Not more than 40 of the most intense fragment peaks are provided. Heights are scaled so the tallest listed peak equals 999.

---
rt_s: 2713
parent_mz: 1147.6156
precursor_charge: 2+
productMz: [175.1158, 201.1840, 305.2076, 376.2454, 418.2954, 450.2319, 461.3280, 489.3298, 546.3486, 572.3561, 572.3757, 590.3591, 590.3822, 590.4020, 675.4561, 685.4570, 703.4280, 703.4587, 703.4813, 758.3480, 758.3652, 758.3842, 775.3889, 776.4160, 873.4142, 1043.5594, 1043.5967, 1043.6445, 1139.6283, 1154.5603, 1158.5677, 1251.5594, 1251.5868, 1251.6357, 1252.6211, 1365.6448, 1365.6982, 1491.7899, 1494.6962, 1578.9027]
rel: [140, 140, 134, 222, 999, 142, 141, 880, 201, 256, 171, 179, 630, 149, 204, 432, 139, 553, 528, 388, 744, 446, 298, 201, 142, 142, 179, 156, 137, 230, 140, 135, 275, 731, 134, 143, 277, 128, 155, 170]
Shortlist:
#1 (itraq8)-LATLPENPPAIDWAYYR	0.99
Molecular formula: C101[13C]7H160N25[15N]O29
Calculated mass: 2293.2050 Da
Matched intensity: 52%
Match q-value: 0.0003
Species: Felis catus
Fragment ions: 175.1158 y(1) | 758.3652 y(5) | 1154.5603 y(9) | 1251.6357 y(10) | 1365.6448 y(11) | 1494.6962 y(12) | 418.2954 b(1) | 489.3298 b(2) | 590.3822 b(3) | 703.4587 b(4) | 1043.5967 b(7) | 572.3757 b(3)-H2O | 685.4570 b(4)-H2O

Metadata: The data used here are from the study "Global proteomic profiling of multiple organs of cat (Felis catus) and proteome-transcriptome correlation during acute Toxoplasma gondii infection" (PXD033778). Origin (species): Felis catus. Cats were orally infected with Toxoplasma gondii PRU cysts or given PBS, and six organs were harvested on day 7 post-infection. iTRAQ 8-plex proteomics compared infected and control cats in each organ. The sample: time: 7 days post-infection. Digestion was done with trypsin. Recorded on TripleTOF 5600.